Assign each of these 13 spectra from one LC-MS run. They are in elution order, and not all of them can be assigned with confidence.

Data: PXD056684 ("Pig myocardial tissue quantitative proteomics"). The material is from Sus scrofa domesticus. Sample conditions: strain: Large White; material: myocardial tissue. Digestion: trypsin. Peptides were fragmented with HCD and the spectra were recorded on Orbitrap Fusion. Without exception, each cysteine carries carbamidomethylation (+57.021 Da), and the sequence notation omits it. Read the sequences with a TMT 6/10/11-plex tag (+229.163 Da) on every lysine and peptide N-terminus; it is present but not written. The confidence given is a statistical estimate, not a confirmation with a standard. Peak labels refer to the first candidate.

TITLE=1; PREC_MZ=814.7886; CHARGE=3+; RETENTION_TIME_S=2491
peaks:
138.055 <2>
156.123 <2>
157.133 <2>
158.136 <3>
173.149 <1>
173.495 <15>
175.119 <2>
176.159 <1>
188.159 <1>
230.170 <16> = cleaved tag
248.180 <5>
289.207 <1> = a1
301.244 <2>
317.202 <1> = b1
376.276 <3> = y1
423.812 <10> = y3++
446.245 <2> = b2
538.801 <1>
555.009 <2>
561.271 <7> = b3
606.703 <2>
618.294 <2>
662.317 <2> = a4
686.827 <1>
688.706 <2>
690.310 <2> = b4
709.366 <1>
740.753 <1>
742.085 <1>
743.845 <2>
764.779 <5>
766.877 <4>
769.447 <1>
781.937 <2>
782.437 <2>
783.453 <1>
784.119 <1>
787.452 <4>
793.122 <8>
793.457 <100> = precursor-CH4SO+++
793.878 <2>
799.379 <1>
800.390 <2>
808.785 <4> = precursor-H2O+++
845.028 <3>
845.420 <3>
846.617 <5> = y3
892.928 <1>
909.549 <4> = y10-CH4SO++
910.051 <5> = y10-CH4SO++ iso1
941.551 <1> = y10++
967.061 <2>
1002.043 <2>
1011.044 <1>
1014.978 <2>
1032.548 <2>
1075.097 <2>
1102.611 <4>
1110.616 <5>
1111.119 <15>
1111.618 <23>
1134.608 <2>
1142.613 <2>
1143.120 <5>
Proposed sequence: SEDEM[Oxidation]KASEDLKK (fairly high, 90%)

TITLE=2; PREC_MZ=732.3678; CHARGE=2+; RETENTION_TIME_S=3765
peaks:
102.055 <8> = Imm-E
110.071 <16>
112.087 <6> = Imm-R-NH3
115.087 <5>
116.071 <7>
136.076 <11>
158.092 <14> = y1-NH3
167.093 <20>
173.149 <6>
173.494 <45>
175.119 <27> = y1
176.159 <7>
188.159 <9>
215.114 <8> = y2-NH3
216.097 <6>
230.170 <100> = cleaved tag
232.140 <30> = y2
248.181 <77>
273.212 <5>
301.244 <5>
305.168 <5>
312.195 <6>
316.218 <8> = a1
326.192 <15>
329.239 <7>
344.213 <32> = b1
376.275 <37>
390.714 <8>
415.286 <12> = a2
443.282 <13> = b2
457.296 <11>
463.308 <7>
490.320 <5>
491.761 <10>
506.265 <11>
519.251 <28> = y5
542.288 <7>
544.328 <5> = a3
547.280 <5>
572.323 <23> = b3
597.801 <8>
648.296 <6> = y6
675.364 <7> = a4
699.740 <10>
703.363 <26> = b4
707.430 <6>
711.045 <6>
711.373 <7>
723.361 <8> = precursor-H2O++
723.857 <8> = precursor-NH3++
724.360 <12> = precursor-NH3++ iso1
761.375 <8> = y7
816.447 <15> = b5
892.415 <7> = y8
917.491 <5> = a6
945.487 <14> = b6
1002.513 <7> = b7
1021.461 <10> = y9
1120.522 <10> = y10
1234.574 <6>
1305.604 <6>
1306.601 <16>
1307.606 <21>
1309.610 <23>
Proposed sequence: NVEMLEGTEGR (high, 99%)

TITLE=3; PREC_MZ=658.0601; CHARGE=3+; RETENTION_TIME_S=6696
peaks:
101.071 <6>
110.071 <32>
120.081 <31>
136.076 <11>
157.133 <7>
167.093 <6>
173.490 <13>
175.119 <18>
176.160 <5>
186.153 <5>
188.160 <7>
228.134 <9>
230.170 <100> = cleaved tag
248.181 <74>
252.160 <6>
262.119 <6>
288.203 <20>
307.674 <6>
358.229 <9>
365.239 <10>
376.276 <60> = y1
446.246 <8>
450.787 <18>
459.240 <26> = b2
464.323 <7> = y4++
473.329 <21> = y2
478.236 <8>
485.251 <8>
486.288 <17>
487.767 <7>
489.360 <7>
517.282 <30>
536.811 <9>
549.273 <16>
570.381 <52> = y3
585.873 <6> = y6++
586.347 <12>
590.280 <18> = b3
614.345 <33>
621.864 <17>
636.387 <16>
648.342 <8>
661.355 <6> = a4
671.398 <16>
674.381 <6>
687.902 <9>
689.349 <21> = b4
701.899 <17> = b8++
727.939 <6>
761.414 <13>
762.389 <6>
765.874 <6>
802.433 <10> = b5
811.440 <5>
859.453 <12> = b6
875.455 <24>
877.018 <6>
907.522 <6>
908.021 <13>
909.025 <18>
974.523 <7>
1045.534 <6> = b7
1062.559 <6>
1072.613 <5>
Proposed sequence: NDMVIGWKPPK (high, 99%)

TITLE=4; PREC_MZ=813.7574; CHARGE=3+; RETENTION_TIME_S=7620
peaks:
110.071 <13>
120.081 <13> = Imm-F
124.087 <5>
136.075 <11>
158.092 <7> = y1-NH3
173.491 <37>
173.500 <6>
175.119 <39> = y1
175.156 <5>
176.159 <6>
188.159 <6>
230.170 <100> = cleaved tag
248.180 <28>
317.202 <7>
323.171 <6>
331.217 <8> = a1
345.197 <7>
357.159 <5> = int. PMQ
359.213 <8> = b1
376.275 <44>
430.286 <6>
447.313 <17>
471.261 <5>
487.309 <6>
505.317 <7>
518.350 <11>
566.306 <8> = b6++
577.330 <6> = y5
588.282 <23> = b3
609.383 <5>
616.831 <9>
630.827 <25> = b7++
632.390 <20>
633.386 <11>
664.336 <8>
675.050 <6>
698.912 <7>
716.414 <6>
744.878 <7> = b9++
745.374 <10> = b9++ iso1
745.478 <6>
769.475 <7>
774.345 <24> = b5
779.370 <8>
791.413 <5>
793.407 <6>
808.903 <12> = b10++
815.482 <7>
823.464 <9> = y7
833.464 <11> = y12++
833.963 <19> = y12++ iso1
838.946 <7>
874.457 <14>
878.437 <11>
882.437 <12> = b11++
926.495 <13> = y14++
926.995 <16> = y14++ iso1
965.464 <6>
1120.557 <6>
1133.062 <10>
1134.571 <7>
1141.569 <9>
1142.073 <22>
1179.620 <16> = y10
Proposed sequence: ENDADKEPMQFVTSTLR (high, 99%)

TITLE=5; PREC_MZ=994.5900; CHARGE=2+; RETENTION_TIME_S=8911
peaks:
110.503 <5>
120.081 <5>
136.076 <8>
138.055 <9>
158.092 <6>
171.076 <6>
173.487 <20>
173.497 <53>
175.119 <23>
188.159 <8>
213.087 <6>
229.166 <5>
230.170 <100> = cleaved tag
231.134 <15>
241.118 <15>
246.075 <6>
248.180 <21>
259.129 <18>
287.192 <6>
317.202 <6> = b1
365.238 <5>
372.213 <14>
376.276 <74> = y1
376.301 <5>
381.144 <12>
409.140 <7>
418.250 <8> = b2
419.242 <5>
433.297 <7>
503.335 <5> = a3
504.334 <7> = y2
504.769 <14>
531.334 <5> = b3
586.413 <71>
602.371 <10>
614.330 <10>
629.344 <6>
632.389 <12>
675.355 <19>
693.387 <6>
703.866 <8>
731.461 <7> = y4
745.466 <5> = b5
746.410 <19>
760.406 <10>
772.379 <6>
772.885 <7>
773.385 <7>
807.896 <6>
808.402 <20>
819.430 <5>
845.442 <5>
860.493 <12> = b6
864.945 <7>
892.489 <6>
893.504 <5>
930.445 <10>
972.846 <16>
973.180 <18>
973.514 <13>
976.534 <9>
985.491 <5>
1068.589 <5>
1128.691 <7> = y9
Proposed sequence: STITLDGGALVQVQK (high, 99%)

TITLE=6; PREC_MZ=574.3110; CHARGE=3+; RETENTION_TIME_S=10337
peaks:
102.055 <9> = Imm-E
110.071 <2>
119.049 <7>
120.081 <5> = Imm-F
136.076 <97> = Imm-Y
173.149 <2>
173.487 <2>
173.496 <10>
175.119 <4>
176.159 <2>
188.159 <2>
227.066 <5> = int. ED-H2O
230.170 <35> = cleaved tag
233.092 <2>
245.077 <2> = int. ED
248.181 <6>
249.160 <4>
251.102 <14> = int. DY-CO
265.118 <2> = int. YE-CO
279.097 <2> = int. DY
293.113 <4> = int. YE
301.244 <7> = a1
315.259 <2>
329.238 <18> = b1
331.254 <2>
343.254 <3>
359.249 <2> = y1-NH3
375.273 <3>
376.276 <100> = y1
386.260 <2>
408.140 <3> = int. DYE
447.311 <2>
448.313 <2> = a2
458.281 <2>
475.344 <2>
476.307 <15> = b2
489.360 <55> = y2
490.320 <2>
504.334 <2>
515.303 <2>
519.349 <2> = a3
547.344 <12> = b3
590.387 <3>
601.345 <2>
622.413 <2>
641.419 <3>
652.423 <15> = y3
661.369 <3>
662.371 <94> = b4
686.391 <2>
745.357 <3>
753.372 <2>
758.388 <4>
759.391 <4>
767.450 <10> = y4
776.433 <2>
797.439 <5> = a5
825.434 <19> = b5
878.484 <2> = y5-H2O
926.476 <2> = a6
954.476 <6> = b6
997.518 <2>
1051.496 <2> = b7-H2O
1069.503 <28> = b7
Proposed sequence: VFADYEDYIK (high, 99%)

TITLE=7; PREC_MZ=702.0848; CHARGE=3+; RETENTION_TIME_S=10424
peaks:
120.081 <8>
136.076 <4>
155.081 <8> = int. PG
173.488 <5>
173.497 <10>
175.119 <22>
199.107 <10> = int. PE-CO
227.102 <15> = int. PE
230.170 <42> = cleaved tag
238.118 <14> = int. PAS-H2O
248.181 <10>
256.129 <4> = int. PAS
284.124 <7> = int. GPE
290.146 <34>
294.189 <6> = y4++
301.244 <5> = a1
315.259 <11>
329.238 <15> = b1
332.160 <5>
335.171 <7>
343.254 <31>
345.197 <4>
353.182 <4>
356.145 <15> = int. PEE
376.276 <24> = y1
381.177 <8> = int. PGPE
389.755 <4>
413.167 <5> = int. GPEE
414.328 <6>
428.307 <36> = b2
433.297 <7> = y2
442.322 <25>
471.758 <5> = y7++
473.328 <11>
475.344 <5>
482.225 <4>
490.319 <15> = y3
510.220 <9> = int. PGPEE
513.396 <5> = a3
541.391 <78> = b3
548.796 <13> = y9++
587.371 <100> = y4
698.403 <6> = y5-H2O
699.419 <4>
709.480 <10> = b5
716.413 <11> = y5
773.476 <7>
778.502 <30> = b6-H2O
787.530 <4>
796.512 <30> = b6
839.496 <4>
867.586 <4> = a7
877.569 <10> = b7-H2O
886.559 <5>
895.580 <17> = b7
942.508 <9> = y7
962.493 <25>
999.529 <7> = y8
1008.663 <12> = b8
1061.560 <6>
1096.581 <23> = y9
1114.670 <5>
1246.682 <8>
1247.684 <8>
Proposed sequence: VVIPASVLPGPEEPGGK (high, 99%)
Probably mixed in: LVPYALLDDR (2+), giving 175.119 y1, 290.146 y2, 442.322 b2, 773.476 b5, 886.559 b6, 962.493 y8, 1061.560 y9, 1114.670 b8

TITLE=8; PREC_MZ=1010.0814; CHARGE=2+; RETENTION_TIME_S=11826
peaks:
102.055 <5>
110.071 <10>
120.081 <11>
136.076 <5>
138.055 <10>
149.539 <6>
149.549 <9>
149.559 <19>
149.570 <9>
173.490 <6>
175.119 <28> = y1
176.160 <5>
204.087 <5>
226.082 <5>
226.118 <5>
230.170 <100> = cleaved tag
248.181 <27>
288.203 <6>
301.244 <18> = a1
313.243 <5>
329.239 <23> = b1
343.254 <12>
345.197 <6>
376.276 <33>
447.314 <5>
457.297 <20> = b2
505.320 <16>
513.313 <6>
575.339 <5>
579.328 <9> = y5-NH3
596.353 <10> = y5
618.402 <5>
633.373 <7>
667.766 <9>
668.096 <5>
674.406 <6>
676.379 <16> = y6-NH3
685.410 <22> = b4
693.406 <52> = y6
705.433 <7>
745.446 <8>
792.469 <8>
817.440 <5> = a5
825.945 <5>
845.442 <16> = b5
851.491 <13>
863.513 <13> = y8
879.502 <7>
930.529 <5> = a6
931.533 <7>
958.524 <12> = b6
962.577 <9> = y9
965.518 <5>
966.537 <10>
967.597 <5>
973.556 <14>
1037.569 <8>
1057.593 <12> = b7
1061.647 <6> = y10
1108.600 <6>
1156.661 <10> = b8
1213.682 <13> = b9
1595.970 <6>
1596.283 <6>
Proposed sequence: VQLDCIVVGIPPPQVR (high, 99%)

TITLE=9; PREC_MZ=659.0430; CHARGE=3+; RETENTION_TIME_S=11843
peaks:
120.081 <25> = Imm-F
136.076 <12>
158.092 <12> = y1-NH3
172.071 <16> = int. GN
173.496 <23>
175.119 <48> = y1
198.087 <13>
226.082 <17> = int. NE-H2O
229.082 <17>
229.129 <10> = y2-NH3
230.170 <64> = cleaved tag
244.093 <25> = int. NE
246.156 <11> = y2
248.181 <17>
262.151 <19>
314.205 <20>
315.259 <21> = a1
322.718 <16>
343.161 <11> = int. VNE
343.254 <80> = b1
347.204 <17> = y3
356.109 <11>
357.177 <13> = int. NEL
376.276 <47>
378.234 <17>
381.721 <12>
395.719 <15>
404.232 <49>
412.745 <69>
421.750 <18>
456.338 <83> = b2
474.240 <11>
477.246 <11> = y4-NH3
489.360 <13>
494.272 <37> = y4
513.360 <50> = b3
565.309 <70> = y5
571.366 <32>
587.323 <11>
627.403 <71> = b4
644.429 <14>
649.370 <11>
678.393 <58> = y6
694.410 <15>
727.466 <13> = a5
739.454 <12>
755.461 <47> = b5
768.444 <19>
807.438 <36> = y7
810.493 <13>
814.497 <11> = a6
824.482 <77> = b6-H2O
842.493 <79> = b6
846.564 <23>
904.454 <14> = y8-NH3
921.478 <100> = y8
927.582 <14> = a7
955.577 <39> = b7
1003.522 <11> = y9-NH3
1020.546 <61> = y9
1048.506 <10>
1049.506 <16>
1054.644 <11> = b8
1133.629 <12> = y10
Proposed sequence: IIGNQSLVNELAFTAR (high, 99%)

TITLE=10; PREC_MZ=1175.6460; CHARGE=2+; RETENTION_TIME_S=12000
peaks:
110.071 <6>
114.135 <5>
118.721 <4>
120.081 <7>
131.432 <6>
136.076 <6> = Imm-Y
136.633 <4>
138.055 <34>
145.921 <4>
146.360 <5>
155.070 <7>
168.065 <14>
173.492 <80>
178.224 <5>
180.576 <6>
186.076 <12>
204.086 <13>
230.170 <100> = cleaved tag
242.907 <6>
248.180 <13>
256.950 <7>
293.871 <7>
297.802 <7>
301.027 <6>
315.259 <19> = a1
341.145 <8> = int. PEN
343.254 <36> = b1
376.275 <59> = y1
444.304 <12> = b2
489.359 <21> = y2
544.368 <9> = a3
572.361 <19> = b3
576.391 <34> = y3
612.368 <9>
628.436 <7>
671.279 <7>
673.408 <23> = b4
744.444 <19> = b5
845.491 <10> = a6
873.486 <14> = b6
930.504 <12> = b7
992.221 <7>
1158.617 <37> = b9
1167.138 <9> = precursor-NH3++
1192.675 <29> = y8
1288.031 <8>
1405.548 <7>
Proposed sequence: ITQTAEGLDPENYLSIK (high, 99%)

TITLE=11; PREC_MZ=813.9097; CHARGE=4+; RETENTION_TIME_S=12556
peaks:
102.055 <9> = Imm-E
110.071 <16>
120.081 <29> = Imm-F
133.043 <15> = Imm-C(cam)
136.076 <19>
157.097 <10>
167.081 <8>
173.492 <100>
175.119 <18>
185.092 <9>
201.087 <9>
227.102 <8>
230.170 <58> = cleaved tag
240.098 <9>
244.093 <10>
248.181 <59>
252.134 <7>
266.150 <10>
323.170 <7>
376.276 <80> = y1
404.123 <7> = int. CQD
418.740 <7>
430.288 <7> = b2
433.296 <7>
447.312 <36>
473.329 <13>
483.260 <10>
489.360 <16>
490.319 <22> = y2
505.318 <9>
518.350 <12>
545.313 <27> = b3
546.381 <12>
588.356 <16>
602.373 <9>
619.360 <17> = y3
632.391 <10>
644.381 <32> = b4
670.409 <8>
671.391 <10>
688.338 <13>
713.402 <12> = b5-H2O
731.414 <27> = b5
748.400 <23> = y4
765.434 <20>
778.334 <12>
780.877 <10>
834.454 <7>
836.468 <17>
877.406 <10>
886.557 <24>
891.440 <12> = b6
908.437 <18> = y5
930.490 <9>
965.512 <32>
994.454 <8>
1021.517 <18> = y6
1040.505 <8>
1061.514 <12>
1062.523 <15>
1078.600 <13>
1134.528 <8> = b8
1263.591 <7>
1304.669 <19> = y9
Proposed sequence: VTDVSCQDQIQGAGFLPSVLCEENK (high, 99%)

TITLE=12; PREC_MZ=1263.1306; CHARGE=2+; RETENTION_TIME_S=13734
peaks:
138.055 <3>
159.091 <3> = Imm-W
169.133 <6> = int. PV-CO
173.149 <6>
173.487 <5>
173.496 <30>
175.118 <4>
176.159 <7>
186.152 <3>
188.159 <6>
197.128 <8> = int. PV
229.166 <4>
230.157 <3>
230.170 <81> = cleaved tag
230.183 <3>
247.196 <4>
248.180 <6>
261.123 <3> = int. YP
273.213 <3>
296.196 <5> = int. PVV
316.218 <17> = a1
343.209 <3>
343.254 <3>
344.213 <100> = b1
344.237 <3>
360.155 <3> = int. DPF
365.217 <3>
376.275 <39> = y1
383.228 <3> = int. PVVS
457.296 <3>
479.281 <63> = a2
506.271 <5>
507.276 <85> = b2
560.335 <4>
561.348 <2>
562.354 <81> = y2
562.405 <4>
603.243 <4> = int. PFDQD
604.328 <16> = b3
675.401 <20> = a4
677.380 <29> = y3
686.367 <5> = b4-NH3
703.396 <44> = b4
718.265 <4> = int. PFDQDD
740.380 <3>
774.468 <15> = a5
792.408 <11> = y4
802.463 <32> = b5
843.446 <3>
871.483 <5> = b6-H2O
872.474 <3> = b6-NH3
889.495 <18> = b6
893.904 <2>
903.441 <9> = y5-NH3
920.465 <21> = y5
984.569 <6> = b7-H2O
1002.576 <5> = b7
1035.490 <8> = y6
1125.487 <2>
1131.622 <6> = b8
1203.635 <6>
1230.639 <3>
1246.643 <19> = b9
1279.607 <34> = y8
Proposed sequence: NYPVVSIEDPFDQDDWK (high, 99%)

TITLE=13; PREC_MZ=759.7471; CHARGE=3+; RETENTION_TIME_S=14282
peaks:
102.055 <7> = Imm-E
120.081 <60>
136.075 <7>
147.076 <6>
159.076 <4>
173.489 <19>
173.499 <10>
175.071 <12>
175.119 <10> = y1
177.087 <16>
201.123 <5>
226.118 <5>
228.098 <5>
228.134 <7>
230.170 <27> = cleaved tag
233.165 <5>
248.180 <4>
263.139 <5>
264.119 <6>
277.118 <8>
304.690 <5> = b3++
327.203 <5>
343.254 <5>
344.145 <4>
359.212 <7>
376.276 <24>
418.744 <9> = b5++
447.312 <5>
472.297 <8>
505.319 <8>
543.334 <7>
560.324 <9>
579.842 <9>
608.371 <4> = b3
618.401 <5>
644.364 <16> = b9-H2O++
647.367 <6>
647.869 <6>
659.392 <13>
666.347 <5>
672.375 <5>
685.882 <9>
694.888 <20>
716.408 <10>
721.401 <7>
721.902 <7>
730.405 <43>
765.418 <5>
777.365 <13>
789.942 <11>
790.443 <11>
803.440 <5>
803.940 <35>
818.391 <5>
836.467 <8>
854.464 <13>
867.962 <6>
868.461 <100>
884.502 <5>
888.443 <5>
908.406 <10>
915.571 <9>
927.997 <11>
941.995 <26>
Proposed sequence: HQLVEVIEQLEESLPER (low, 60%)